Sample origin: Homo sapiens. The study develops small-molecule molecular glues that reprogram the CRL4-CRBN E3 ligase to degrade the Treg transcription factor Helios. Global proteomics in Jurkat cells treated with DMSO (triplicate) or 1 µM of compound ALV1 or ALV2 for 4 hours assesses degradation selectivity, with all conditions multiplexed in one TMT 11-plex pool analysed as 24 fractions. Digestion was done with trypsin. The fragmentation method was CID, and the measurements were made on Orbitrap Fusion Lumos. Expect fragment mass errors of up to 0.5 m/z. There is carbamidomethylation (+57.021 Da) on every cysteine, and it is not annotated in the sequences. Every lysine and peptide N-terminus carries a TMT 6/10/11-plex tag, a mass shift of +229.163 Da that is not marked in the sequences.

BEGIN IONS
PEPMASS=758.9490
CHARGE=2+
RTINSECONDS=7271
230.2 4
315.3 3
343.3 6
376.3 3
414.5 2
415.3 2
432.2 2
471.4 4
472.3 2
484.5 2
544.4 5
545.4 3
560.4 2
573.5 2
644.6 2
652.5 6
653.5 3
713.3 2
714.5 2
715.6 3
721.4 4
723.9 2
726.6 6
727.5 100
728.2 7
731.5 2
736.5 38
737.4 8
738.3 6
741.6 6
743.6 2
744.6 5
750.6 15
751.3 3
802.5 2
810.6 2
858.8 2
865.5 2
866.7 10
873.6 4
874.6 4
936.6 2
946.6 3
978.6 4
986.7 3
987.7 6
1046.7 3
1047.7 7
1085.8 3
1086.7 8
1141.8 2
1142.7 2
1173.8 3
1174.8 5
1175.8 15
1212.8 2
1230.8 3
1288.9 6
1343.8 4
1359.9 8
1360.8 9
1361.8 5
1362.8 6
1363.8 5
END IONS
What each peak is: 432.2 is y4, 743.6 is y7 +VLV, 1046.7 is y10 +TSS[+27.9949], 343.3 is b1 +L, 471.4 is b2 +Q, 873.6 is b6, 986.7 is b7 +L, 1085.8 is b8 +V, 1212.8 is b10-NH3, 315.3 is a1, 544.4 is a3
Sequence: LQTSS[+27.9949]VLVSGLR
Match confidence: 0.35
Not ruled out: other (0.65)
Measured neutral mass: 1515.883 Da